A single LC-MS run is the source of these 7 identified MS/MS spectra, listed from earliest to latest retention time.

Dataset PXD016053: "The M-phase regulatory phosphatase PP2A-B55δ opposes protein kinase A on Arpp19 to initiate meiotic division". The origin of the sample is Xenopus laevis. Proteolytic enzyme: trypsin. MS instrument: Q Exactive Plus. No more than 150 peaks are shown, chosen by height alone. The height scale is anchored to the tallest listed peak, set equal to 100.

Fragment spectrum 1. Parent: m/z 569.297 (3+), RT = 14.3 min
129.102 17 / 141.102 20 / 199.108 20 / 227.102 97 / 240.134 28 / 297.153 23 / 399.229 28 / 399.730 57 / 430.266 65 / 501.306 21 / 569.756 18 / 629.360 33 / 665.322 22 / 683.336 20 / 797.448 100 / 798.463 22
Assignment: EKAPGAEPEPAQAPVSK
Confidence: fairly high
Other candidates: nothing close
PTMs: none | Calculated monoisotopic mass: 1704.8683 Da | Share of listed intensity explained: 80% | Order not fixed by the main ion series: E1-E7, P8-E9, P10-A11, P14-K17
Fragment assignments: {"430.266": "y4", "501.306": "y5", "629.360": "y6", "797.448": "y8", "399.229": "y8++", "683.336": "b7", "129.102": "y1-H2O", "240.134": "b2-H2O", "665.322": "b7-H2O", "199.108": "internal EP-CO", "227.102": "internal EP", "297.153": "internal PAQ"}

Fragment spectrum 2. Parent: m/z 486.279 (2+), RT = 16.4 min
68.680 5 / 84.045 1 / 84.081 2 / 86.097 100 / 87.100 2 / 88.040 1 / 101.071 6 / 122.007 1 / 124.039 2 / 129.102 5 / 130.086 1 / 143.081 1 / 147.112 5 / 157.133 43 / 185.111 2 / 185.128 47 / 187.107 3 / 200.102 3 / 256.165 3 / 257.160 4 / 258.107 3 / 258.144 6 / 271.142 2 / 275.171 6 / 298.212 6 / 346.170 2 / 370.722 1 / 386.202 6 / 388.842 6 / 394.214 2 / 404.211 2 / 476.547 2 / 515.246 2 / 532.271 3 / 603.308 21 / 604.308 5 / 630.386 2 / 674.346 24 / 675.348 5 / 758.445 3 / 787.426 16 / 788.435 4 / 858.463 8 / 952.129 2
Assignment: LALAAQEQK
Confidence: high
Other candidates: nothing close
PTMs: none | Calculated monoisotopic mass: 970.5447 Da | Share of listed intensity explained: 92% | Order not fixed by the main ion series: none
Fragment assignments: {"147.112": "y1", "275.171": "y2", "404.211": "y3", "532.271": "y4", "603.308": "y5", "674.346": "y6", "787.426": "y7", "394.214": "y7++", "858.463": "y8", "185.128": "b2", "298.212": "b3", "129.102": "y1-H2O", "130.086": "y1-NH3", "257.160": "y2-H2O", "258.144": "y2-NH3", "386.202": "y3-H2O", "515.246": "y4-NH3", "157.133": "a2", "143.081": "internal AA", "200.102": "internal AQ", "256.165": "internal ALA", "258.107": "internal QE", "271.142": "internal AAQ", "84.045": "E-H2O immonium", "84.081": "K-NH3 immonium", "86.097": "L/I immonium", "101.071": "Q immonium", "87.100": "L/I immonium iso1", "604.308": "y5 iso1", "675.348": "y6 iso1", "788.435": "y7 iso1"}

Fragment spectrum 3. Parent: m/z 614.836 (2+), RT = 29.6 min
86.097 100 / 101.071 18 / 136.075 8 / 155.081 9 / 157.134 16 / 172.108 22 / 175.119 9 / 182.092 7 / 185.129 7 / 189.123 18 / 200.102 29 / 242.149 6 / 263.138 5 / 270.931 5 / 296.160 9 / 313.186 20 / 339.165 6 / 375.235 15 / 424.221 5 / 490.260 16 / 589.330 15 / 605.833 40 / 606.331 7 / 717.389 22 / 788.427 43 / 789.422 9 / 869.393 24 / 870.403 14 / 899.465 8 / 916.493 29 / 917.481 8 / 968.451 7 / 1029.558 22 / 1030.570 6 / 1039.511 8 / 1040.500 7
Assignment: QALQAQVDSLR
Confidence: high
Other candidates: nothing close
PTMs: none | Calculated monoisotopic mass: 1227.6571 Da | Share of listed intensity explained: 74% | Order not fixed by the main ion series: Q1-A2, S9-L10
Fragment assignments: {"175.119": "y1", "375.235": "y3", "490.260": "y4", "589.330": "y5", "717.389": "y6", "788.427": "y7", "1029.558": "y9", "200.102": "b2", "313.186": "b3", "899.465": "y8-NH3", "182.092": "b2-H2O", "296.160": "b3-NH3", "424.221": "b4-NH3", "101.071": "a1", "172.108": "a2", "605.833": "parent-H2O++", "157.134": "internal AL-CO", "185.129": "internal AL", "242.149": "internal LQ", "86.097": "L/I immonium", "606.331": "parent-H2O++ iso1", "1030.570": "y9 iso1"}

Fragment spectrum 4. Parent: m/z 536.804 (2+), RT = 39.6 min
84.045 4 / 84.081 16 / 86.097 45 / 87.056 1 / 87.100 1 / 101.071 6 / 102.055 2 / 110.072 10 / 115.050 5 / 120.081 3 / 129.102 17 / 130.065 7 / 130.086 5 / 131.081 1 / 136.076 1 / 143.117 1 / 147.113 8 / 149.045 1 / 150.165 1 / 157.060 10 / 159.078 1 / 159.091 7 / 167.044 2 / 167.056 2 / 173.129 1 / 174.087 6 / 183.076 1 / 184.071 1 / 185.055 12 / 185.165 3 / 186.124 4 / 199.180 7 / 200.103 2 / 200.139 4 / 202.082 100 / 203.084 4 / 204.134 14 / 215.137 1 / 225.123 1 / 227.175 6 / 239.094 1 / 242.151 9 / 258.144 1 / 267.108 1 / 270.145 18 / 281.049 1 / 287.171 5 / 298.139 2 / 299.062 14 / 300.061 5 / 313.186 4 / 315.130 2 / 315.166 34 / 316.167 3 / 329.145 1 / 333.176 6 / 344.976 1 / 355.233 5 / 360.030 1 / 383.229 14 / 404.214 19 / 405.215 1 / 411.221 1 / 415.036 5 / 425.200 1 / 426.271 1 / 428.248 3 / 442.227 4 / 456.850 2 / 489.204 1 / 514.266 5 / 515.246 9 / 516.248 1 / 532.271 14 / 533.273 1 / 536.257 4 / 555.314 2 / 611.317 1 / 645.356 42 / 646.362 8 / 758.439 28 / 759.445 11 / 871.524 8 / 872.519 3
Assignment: SNIILQAEGK
Confidence: high
Other candidates: nothing close
PTMs: none | Calculated monoisotopic mass: 1071.5924 Da | Share of listed intensity explained: 78% | Order not fixed by the main ion series: S1-N2
Fragment assignments: {"147.113": "y1", "204.134": "y2", "333.176": "y3", "404.214": "y4", "532.271": "y5", "645.356": "y6", "758.439": "y7", "871.524": "y8", "202.082": "b2", "315.166": "b3", "428.248": "b4", "129.102": "y1-H2O", "130.086": "y1-NH3", "186.124": "y2-H2O", "514.266": "y5-H2O", "515.246": "y5-NH3", "184.071": "b2-H2O", "185.055": "b2-NH3", "298.139": "b3-NH3", "411.221": "b4-NH3", "174.087": "a2", "287.171": "a3", "199.180": "internal II-CO", "200.103": "internal QA", "227.175": "internal II", "242.151": "internal LQ", "313.186": "internal LQA", "329.145": "internal QAE", "355.233": "internal ILQ", "426.271": "internal ILQA", "442.227": "internal LQAE", "84.045": "E-H2O immonium", "84.081": "K-NH3 immonium", "86.097": "L/I immonium", "87.056": "N immonium", "101.071": "Q immonium", "102.055": "E immonium", "87.100": "L/I immonium iso1", "203.084": "b2 iso1", "316.167": "b3 iso1", "405.215": "y4 iso1", "516.248": "y5-NH3 iso1", "533.273": "y5 iso1", "646.362": "y6 iso1", "759.445": "y7 iso1", "872.519": "y8 iso1"}

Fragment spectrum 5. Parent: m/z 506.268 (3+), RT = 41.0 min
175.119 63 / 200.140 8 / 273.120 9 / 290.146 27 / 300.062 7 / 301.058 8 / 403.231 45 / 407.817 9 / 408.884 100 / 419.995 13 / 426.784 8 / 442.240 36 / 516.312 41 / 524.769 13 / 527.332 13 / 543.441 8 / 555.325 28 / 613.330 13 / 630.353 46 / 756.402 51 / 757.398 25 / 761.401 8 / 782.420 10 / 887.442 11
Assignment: DRVALSNMNLIDR
Confidence: high
Other candidates: nothing close
PTMs: none | Calculated monoisotopic mass: 1515.7828 Da | Share of listed intensity explained: 65% | Order not fixed by the main ion series: D1-A4, S6-N7
Fragment assignments: {"175.119": "y1", "290.146": "y2", "403.231": "y3", "516.312": "y4", "630.353": "y5", "761.401": "y6", "442.240": "b4", "555.325": "b5", "756.402": "b7", "887.442": "b8", "273.120": "y2-NH3", "613.330": "y5-NH3", "527.332": "a5"}

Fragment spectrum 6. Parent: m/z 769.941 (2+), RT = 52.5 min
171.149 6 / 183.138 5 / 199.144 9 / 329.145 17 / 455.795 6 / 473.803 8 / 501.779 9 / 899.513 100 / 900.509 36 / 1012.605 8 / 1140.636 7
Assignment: VVAEQIPMLVQGVR
Confidence: fairly high
Other candidates: nothing close
PTMs: none | Calculated monoisotopic mass: 1537.8650 Da | Share of listed intensity explained: 87% | Order not fixed by the main ion series: A3-E4, P7-R14
Fragment assignments: {"899.513": "y8", "1012.605": "y9", "1140.636": "y10", "199.144": "b2", "171.149": "a2", "329.145": "internal AEQ", "900.509": "y8 iso1"}

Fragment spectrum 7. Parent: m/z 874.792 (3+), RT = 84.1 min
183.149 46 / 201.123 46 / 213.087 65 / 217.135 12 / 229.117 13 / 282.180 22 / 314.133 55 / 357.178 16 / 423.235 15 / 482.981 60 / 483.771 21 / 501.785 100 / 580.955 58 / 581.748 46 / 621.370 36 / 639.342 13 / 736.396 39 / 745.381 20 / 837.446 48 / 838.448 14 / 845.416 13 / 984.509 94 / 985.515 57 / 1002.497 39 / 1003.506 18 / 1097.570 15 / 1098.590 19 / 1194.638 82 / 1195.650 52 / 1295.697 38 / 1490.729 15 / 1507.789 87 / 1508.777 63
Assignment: VSLLESMGQGIPDTPIFTDVVTFR
Confidence: fairly high
Other candidates: nothing close
PTMs: none | Calculated monoisotopic mass: 2621.3411 Da | Share of listed intensity explained: 64% | Order not fixed by the main ion series: V1-G10, P12-D13, P15-I16, T22-R24
Fragment assignments: {"423.235": "y3", "621.370": "y5", "736.396": "y6", "837.446": "y7", "984.509": "y8", "1194.638": "y10", "1295.697": "y11", "1507.789": "y13", "1002.497": "b10", "639.342": "y11-H2O++", "745.381": "y13-H2O++", "282.180": "b3-H2O", "1097.570": "b11-H2O", "201.123": "internal SL", "213.087": "internal PD", "314.133": "internal PDT", "838.448": "y7 iso1", "985.515": "y8 iso1", "1003.506": "b10 iso1", "1195.650": "y10 iso1"}